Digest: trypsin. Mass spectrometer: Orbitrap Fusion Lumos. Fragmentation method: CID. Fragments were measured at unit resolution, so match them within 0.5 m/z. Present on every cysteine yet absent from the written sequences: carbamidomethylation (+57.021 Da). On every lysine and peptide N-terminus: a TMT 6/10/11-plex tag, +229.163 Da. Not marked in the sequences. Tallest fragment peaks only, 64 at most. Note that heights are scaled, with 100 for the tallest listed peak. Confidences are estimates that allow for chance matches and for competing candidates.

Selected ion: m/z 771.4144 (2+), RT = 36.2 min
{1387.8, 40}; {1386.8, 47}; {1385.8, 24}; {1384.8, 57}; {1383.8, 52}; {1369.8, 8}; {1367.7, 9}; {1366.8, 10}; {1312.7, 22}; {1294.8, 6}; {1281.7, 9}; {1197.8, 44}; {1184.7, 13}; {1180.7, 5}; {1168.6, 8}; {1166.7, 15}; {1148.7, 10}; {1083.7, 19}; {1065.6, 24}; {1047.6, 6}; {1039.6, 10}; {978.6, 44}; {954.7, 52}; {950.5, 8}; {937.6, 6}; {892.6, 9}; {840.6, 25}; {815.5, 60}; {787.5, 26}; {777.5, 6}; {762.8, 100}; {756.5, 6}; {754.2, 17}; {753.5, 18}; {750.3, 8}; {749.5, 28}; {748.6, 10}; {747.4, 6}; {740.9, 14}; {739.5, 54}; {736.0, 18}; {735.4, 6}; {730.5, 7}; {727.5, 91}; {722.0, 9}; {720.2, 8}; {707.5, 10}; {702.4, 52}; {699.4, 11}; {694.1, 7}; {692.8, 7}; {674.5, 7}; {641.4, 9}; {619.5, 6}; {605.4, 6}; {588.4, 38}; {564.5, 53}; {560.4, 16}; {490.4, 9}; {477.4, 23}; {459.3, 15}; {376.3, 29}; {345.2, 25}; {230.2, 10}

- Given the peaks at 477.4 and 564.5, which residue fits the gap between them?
  The two peaks differ by 87.1; this matches serine (S), residue mass 87.0.

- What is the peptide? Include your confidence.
  DNENIYSTK
Match probability: 99%

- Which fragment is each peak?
  345.2 (b(1)+), 376.3 (y(1)+), 459.3 (b(2)+), 477.4 (y(2)+), 560.4 (a(3)+), 564.5 (y(3)+), 588.4 (b(3)+), 674.5 (a(4)+), 702.4 (b(4)+), 727.5 (y(4)+), 762.8 (p-H2O++), 787.5 (a(5)+), 815.5 (b(5)+), 840.6 (y(5)+), 937.6 (y(6)-NH3+), 954.7 (y(6)+), 978.6 (b(6)+), 1047.6 (b(7)-H2O+), 1065.6 (b(7)+), 1083.7 (y(7)+), 1148.7 (b(8)-H2O+), 1166.7 (b(8)+), 1180.7 (y(8)-NH3+), 1197.8 (y(8)+)

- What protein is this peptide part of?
  Ral GTPase-activating protein subunit alpha-2 (RALGAPA2, Q2PPJ7), residues 285 to 293.